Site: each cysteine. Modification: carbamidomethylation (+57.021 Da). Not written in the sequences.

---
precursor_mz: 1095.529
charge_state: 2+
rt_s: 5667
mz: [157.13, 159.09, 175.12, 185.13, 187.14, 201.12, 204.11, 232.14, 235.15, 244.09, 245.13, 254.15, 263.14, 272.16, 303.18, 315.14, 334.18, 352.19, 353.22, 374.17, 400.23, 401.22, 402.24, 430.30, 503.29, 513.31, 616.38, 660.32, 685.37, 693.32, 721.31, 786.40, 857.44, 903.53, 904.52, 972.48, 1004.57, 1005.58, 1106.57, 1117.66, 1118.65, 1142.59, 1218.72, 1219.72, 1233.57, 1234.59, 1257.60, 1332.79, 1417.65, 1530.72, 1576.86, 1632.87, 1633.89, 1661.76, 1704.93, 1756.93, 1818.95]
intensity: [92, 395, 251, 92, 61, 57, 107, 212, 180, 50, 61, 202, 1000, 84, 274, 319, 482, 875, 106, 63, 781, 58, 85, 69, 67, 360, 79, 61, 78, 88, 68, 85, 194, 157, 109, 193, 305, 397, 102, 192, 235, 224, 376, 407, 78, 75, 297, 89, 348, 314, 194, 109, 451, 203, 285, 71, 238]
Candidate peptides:
* TLWQMLCDGIDATGDIPAGR	90%
Monoisotopic mass: 2189.0245 Da
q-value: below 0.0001
Stretches of unproven order: T1-W3, G9-I10, G14-D15
Peaks accounted for: y1 at 175.12, y2 at 232.14, y3 at 303.18, y4 at 400.23, y5 at 513.31, y7 at 685.37, y8 at 786.40, y9 at 857.44, y10 at 972.48, y12 at 1142.59, y13 at 1257.60, y14 at 1417.65, y15 at 1530.72, y16 at 1661.76, b3 at 401.22, b5 at 660.32, a2 at 187.14, Imm-W at 159.09

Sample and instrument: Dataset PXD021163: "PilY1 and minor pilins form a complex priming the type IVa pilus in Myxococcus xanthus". Species of origin: Myxococcus xanthus DK 1622. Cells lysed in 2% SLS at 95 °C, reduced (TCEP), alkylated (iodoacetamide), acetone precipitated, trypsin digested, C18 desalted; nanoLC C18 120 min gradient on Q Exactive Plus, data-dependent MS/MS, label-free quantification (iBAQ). The sample: strain: DK1622 derivative. Enzyme used for proteolysis: trypsin.